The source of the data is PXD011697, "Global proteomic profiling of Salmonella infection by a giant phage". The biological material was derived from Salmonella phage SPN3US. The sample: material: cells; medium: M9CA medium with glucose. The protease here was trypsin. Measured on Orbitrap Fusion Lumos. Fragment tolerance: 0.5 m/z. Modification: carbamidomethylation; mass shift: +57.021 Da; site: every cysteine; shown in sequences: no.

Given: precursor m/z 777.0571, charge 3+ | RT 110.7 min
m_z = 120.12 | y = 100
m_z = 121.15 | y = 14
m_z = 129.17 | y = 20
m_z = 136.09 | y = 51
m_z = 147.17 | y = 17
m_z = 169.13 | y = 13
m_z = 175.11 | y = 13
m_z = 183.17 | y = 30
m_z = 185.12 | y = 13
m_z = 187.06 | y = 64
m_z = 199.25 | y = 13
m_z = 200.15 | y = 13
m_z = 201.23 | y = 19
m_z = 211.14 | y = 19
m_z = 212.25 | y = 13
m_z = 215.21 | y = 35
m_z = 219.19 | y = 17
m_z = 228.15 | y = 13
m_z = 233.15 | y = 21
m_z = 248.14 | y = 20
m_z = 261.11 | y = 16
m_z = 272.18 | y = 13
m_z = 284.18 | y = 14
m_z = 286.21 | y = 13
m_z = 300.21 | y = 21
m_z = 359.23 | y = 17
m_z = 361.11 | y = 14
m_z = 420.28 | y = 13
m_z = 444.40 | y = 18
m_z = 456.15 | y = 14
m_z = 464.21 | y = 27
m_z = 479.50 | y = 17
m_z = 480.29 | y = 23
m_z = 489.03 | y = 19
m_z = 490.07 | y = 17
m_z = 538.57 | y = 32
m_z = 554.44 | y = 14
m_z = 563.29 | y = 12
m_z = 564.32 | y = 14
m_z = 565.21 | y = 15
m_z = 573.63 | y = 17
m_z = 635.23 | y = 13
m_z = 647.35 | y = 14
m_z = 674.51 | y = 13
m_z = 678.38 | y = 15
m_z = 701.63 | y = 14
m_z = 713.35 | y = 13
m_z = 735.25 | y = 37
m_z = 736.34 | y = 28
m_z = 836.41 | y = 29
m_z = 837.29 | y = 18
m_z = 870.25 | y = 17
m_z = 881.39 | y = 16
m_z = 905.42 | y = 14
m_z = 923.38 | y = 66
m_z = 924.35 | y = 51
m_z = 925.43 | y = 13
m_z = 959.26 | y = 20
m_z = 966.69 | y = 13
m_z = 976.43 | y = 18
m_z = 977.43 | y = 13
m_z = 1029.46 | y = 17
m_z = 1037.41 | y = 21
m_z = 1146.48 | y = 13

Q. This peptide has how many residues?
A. The peptide has 23 residues.

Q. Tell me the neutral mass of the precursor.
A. Multiplying (m/z − 1.00728) by 3 gives a neutral mass of 2328.149 Da.

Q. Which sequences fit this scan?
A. TLAGGQEFTAVAFLSTGDVSETK 99%

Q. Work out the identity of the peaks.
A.
120.12 imm F
923.38 y9
187.06 a2
735.25 y7
215.21 b2
538.57 b11++
836.41 y8
464.21 y4
248.14 y2
837.29 y8 isotope
976.43 b10
147.17 y1
678.38 y6
905.42 b9
647.35 b13++
713.35 y14++
1146.48 b12
286.21 b3
977.43 b10 isotope
563.29 y5

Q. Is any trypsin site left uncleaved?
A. None present.